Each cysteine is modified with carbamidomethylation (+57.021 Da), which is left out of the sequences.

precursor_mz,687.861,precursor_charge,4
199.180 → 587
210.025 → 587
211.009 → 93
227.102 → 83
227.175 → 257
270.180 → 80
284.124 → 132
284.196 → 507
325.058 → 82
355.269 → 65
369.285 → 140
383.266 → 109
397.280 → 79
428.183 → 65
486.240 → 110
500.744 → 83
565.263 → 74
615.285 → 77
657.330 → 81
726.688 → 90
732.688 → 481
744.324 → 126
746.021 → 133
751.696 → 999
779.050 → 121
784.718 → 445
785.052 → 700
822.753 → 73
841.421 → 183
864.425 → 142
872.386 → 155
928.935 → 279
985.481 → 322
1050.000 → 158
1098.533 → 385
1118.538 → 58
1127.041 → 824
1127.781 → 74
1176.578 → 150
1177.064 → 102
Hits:
1. ILGLVGPELEALREEEKQEESSHR (confidence 99%)
Mods: none
Molecular formula: C117H194N34O42
Calculated mass: 2747.4090 Da
Backbone bonds with an ion: 15 of 23
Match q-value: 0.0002
Neutral mass: 2747.415 Da
Residues the ladder does not order: A11-E15, S21-R24
Peak annotations: y4 at 486.240; y5 at 615.285; y6 at 744.324; y7 at 872.386; y8^2+ at 500.744; y9^2+ at 565.263; y14^2+ at 864.425; y15^2+ at 928.935; y16^2+ at 985.481; y16^3+ at 657.330; y17^2+ at 1050.000; y18^2+ at 1098.533; y18^3+ at 732.688; y19^2+ at 1127.041; y19^3+ at 751.696; y20^2+ at 1176.578; y20^3+ at 784.718; y22^3+ at 841.421; b2 at 227.175; b3 at 284.196; b4 at 397.280; y7-17^2+ at 428.183; a2 at 199.180; a4 at 369.285; internal-PE at 227.102; internal-GLV at 270.180; internal-GPE at 284.124; internal-LGLV at 383.266; y20^3+ isotope at 785.052

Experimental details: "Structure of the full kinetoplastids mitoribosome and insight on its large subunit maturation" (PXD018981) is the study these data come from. The study covers Leishmania tarentolae and Trypanosoma cruzi cruzi. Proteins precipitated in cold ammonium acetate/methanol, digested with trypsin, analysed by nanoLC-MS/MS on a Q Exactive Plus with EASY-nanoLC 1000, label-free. Cleaved with trypsin.